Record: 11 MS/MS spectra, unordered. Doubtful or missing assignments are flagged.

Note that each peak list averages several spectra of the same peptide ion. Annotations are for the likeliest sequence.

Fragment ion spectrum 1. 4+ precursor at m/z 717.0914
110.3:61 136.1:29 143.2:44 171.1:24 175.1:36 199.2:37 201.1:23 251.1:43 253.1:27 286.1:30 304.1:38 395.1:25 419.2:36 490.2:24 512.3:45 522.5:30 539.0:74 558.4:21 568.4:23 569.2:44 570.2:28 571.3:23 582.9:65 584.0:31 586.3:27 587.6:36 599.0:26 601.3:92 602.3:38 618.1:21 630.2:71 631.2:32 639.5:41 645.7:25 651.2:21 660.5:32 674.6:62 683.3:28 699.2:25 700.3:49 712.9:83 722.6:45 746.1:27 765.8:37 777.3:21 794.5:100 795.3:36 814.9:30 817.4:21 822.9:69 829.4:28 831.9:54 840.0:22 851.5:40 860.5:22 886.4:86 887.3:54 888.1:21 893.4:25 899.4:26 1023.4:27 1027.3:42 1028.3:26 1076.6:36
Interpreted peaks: 175.1 y1, 304.1 y2, 253.1 y4++, 601.3 y5, 700.3 y6, 829.4 y7, 886.4 y8, 1023.4 y9, 512.3 y9++, 651.2 y11++, 851.5 y15++, 899.4 y23+++, 171.1 b2, 286.1 b3, 1027.3 b9, 582.9 b10++, 639.5 b11++, 522.5 b14+++, 143.2 a2, 712.9 precursor-H2O++++, 136.1 Imm-Y, 602.3 y5 isotope, 887.3 y8 isotope, 1028.3 b9 isotope
Best match: AVDHFLTENHISTVN[Deamidated]YHGEVPAEER
Estimated probability: 0.90
Runners-up: AVDHFLTEN[Deamidated]HISTVNYHGEVPAEER (0.10)
Matched intensity: 41%

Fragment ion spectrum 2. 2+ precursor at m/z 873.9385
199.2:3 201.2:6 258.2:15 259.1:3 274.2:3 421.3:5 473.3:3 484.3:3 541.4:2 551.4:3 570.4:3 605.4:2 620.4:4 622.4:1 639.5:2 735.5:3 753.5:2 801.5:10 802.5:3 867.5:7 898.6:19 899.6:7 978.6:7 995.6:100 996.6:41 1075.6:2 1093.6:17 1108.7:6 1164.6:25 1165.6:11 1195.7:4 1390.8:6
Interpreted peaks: 801.5 y7, 898.6 y8, 995.6 y9, 1108.7 y10, 1195.7 y11, 201.2 b2, 639.5 b6, 978.6 y9-NH3, 622.4 b6-NH3, 802.5 y7 isotope, 899.6 y8 isotope, 996.6 y9 isotope
Best match: AEFGFSLPPPEQVSNK
Estimated probability: 0.90
Matched intensity: 63%

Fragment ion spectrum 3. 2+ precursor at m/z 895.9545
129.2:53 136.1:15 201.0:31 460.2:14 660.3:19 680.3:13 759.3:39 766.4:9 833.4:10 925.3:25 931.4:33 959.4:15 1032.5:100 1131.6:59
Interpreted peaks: 931.4 y9, 1032.5 y10, 1131.6 y11, 201.0 b2, 660.3 b6, 759.3 b7, 959.4 b9, 680.3 b13++, 766.4 b15++, 129.2 y1-H2O
Best match: EATDDKVTVEAAEATLK
Estimated probability: 0.90
Matched intensity: 85%

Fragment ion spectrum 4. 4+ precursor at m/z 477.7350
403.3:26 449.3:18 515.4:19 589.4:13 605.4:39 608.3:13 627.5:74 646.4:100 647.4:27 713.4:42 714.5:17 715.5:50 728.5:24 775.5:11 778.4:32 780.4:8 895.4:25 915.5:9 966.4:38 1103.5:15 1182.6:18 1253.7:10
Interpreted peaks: 403.3 y3, 589.4 y5, 646.4 y6, 1182.6 y12, 1253.7 y13, 627.5 y13++, 449.3 b10++, 647.4 y6 isotope
Best match: ALFSVHAGGGPHMGADDLR
Estimated probability: 0.90
Matched intensity: 45%

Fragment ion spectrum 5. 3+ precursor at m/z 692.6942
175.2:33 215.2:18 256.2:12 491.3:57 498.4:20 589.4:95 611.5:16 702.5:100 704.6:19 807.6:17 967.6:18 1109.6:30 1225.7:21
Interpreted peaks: 175.2 y1, 589.4 y5, 702.5 y6, 1109.6 y9, 611.5 b6, 967.6 b10
Best match: ALLALEEAGVDYELVPMSR
Estimated probability: 0.90
Matched intensity: 64% | Protein: Glutathione S-transferase 4 (GST4, P46420) | Protein's organism: Zea mays

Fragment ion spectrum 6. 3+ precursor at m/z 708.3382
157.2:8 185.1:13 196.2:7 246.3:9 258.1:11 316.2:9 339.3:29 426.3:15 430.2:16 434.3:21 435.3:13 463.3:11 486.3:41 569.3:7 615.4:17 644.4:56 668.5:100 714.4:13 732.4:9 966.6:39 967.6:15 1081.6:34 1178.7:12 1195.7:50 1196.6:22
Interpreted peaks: 246.3 y2, 434.3 y4, 668.5 y6, 966.6 y9, 1081.6 y10, 1195.7 y11, 732.4 b7, 1178.7 y11-NH3, 714.4 b7-H2O, 967.6 y9 isotope, 1196.6 y11 isotope
Best match: DGSQESQPVNN[Deamidated]GQLPHSTVK
Estimated probability: 0.80
Runners-up: DGSQESQPVNNGQ[Deamidated]LPHSTVK (0.10)

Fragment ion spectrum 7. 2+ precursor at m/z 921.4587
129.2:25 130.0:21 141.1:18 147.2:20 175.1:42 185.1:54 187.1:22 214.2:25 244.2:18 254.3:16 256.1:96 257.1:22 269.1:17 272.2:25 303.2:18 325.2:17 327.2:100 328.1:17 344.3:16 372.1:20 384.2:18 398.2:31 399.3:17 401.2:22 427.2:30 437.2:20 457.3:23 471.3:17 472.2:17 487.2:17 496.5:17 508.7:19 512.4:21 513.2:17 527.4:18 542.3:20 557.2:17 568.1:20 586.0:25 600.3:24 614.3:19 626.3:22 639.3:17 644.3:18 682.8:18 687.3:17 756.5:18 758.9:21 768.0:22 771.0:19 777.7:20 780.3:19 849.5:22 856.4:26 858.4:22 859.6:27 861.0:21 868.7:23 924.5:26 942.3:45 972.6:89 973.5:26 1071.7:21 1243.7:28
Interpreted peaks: 175.1 y1, 401.2 y3, 472.2 y4, 600.3 y6, 687.3 y7, 858.4 y9, 972.6 y11, 1071.7 y12, 1243.7 y14, 214.2 b3, 384.2 y3-NH3, 973.5 y11 isotope
Best match: AAAAAGGEGDVGGGNSAGALLR
Estimated probability: 0.90
Matched intensity: 22%

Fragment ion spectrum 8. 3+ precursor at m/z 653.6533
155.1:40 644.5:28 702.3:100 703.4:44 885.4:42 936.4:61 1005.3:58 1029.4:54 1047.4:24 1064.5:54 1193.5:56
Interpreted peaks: 702.3 y6, 936.4 y8, 1064.5 y9, 1193.5 y10, 1047.4 y9-NH3, 1005.3 b9-H2O, 703.4 y6 isotope
Best match: EELASVHEQYAALVDER
Estimated probability: 0.90
Matched intensity: 71%

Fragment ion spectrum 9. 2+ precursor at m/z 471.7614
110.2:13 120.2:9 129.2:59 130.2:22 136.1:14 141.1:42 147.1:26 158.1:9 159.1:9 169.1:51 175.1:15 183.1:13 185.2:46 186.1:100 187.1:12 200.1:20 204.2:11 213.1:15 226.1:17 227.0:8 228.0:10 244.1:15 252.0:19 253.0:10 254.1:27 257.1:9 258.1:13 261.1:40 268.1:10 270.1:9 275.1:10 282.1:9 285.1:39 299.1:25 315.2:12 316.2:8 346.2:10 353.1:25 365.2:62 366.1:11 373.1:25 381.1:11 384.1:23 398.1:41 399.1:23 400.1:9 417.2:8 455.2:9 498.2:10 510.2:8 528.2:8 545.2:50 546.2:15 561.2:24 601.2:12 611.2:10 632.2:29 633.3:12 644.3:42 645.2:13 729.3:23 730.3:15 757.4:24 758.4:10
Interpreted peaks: 147.1 y1, 261.1 y2, 398.1 y3, 545.2 y4, 644.3 y5, 757.4 y6, 186.1 b2, 299.1 b3, 244.1 y2-NH3, 169.1 b2-NH3, 282.1 b3-NH3, 158.1 a2, 381.1 b4-NH3 or y3-NH3, 546.2 y4 isotope, 645.2 y5 isotope, 758.4 y6 isotope
Best match: ANLVFHNK
Estimated probability: 0.99
Matched intensity: 36% | Protein: DNA-directed RNA polymerase subunit beta'' (rpoC2, P16025) | Protein's organism: Zea mays

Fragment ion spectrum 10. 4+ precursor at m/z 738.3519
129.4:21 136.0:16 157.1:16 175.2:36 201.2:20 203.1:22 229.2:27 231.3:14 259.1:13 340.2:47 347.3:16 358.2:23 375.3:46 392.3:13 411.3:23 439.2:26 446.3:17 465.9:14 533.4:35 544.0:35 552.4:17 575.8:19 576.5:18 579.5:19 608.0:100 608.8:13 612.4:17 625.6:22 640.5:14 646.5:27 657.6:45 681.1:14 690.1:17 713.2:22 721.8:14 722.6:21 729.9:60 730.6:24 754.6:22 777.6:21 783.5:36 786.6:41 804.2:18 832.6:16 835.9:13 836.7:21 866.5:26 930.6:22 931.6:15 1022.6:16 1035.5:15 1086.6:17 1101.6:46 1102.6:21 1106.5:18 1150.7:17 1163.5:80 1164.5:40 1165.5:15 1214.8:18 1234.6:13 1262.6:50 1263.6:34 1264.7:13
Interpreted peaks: 175.2 y1, 347.3 y3, 446.3 y4, 533.4 y5, 646.5 y6, 783.5 y7, 392.3 y7++, 930.6 y8, 465.9 y8++, 1086.6 y10, 544.0 y10++, 579.5 y11++, 1214.8 y12, 608.0 y12++, 657.6 y13++, 721.8 y14++, 786.6 y15++, 729.9 y21+++, 358.2 b3, 777.6 y15-H2O++, 340.2 b3-H2O, 439.2 b4-H2O, 1035.5 b9-H2O, 1106.5 b10-H2O, 1163.5 b11-H2O, 1262.6 b12-H2O, 835.9 y16++ or b24+++, 931.6 y8 isotope, 1164.5 b11-H2O isotope, 1263.6 b12-H2O isotope
Best match: EPMVIGHEC[Carbamidomethyl]AGVVEEVGAGVM[Oxidation]HLSVGDR
Estimated probability: 0.99
Matched intensity: 58%

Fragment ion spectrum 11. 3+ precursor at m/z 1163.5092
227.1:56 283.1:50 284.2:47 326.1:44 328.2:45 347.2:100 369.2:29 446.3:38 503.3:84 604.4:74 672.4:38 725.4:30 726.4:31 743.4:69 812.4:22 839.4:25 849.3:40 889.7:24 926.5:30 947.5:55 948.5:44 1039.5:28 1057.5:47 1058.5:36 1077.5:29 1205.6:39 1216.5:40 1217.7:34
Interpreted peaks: 347.2 y3, 446.3 y4, 503.3 y5, 604.4 y6, 947.5 y9, 1205.6 y11, 1216.5 y23++, 743.4 b7, 1057.5 b10, 725.4 b7-H2O, 726.4 b7-NH3, 839.4 b8-NH3, 926.5 b9-NH3, 1039.5 b10-H2O, 369.2 a4, 1058.5 b10 isotope
Best match: APDLSQMISNPETSGPGQEDNDEEVDETGVEAK
Estimated probability: 0.90
Matched intensity: 61%

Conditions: Sampled organism(s): Zea mays. Fragmented using HCD. Low-resolution MS/MS; allow 0.5 m/z on fragment masses.